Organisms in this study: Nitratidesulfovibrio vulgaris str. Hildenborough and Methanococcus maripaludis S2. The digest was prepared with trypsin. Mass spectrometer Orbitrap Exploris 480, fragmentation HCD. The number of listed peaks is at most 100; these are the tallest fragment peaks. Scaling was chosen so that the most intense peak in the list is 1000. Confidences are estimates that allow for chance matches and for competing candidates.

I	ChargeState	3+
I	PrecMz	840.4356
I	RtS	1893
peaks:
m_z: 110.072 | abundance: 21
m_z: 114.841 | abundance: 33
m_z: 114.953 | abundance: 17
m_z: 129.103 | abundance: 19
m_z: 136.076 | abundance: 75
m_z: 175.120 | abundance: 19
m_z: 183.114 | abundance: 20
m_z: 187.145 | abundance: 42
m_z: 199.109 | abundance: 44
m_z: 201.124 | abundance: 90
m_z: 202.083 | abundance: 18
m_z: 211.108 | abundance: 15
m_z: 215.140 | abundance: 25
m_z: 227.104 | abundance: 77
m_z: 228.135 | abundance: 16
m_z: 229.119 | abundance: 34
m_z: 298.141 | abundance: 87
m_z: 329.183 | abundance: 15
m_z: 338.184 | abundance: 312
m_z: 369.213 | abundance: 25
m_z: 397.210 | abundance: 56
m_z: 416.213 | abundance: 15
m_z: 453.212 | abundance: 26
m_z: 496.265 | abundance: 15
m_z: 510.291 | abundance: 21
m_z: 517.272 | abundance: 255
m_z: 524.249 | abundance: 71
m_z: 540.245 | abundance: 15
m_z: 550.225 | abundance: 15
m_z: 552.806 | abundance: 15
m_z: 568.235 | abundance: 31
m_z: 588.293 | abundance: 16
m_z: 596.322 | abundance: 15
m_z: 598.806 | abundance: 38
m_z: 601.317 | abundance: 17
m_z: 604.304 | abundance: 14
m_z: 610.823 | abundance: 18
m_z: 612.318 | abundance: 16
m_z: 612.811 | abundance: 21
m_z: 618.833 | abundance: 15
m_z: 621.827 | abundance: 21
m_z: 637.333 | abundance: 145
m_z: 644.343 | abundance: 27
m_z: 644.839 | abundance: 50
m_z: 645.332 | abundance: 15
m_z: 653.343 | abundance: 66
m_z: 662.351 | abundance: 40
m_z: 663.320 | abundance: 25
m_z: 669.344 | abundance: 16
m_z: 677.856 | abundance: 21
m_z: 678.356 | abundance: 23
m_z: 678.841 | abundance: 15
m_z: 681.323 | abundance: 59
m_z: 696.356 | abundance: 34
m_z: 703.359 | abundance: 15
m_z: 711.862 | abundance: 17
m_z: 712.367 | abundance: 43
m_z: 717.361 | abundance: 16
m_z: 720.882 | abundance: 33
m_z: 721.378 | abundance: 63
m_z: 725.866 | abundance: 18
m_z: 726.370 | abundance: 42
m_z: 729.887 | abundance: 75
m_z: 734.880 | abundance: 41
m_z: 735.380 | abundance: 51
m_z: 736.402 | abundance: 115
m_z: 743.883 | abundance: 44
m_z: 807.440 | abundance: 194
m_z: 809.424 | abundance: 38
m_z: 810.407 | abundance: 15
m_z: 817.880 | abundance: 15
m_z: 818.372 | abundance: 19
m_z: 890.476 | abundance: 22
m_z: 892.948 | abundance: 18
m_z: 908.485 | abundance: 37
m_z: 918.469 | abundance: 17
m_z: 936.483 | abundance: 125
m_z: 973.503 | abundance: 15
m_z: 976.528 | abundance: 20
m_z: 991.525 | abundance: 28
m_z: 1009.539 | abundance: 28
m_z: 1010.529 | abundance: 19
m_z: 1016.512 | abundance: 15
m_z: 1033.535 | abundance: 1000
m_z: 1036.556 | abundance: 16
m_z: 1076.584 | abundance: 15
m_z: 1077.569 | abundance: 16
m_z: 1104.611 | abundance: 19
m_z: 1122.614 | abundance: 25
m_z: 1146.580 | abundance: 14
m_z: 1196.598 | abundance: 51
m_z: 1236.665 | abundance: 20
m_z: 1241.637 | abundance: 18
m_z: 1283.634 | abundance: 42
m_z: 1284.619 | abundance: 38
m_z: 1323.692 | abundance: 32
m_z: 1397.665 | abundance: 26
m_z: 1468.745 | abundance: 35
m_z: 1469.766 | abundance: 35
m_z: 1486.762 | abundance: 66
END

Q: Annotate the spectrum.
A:
- 110.072: Imm-H
- 136.076: Imm-Y
- 175.120: y(1)+
- 187.145: TL-CO internal
- 199.109: PE-CO internal
- 201.124: a(2)+
- 202.083: NS internal
- 211.108: b(2)-H2O+
- 215.140: TL internal
- 227.104: PE internal
- 228.135: LN internal
- 229.119: b(2)+
- 298.141: b(3)-H2O+
- 329.183: TLN internal
- 338.184: y(2)+
- 397.210: PEAV internal
- 416.213: TLNS internal
- 453.212: y(3)+
- 496.265: b(9)-H2O++
- 510.291: PEAVI internal
- 517.272: y(9)++
- 524.249: y(4)+
- 540.245: a(5)+
- 550.225: b(5)-H2O+
- 552.806: b(10)-H2O++
- 568.235: b(5)+
- 598.806: y(10)++
- 618.833: b(11)++
- 637.333: y(5)+
- 653.343: b(12)-H2O++
- 662.351: b(12)++
- 681.323: b(6)+
- 734.880: b(13)-H2O++
- 735.380: b(13)-H2O++ 13C
- 736.402: y(6)+
- 743.883: b(13)++
- 807.440: y(7)+
- 809.424: b(7)+
- 890.476: b(8)-H2O+
- 908.485: b(8)+
- 918.469: y(8)-H2O+
- 936.483: y(8)+
- 976.528: y(17)++
- 991.525: b(9)-H2O+
- 1009.539: b(9)+
- 1016.512: y(9)-NH3+
- 1033.535: y(9)+
- 1036.556: y(18)-NH3++
- 1104.611: b(10)-H2O+
- 1122.614: b(10)+
- 1196.598: y(10)+
- 1236.665: b(11)+
- 1283.634: y(11)+
- 1323.692: b(12)+
- 1397.665: y(12)+
- 1468.745: b(13)-H2O+
- 1486.762: b(13)+

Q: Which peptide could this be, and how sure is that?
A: {"EVSDHLKVTLNSYPEAVIADYR": 0.99}